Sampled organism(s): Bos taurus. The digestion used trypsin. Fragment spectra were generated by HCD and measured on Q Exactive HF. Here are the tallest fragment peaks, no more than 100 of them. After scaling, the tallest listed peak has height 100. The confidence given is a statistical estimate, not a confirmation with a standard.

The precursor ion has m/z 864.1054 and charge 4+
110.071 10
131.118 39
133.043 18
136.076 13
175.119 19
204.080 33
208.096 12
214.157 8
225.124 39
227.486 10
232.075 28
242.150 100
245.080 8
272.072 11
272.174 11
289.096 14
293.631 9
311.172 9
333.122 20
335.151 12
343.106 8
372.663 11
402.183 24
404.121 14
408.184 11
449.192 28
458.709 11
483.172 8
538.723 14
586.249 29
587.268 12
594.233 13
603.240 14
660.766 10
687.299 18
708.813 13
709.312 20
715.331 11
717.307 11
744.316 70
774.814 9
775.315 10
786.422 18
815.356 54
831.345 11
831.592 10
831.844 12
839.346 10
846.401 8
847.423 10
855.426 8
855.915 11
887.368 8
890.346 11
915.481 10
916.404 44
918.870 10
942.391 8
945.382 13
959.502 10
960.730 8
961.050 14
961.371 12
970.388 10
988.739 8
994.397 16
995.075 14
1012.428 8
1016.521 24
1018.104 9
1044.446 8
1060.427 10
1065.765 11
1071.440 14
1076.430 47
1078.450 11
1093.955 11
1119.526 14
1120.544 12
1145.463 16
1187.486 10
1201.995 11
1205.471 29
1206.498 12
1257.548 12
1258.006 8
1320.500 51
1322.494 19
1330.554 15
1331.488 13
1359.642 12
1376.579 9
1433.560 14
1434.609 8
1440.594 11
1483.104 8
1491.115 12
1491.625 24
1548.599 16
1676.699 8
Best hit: IQC[Carbamidomethyl]ATGYEQSEHNVC[Carbamidomethyl]QDIDEC[Carbamidomethyl]TAGTHNC[Carbamidomethyl]R (confidence 99%)
Modifications: carbamidomethylation on C3, carbamidomethylation on C15, carbamidomethylation on C21 and carbamidomethylation on C28
Error: +1.5 ppm
Intensity explained: 62%
Source protein: EGF-containing fibulin-like extracellular matrix protein 1 (EFEMP1, A0A3Q1MIU1)
Protein positions: 176-204
Protein's organism: Bos taurus
Annotation: 175.119 -> y1+, 335.151 -> y2+, 449.192 -> y3+, 586.249 -> y4+, 293.631 -> y4++, 687.299 -> y5+, 744.316 -> y6+, 372.663 -> y6++, 815.356 -> y7+, 408.184 -> y7++, 916.404 -> y8+, 458.709 -> y8++, 1076.430 -> y9+, 538.723 -> y9++, 1205.471 -> y10+, 603.240 -> y10++, 1320.500 -> y11+, 660.766 -> y11++, 717.307 -> y12++, 1548.599 -> y13+, 774.814 -> y13++, 1676.699 -> y14+, 918.870 -> y15++, 1093.955 -> y18++, 1201.995 -> y20++, 1330.554 -> y22++, 887.368 -> y22+++, 1440.594 -> y24++, 960.730 -> y24+++, 1491.115 -> y25++, 994.397 -> y25+++, 1071.440 -> y27+++, 242.150 -> b2+, 402.183 -> b3+, 1187.486 -> y10-H2O+, 594.233 -> y10-H2O++, 225.124 -> b2-NH3+, 214.157 -> a2+, 204.080 -> int(C[Carbamidomethyl]A-CO), 232.075 -> int(C[Carbamidomethyl]A), 245.080 -> int(DE), 289.096 -> int(QC[Carbamidomethyl]), 333.122 -> int(C[Carbamidomethyl]AT), 110.071 -> imm H, 133.043 -> imm C(cam), 136.076 -> imm Y, 775.315 -> y13++ isotope, 1491.625 -> y25++ isotope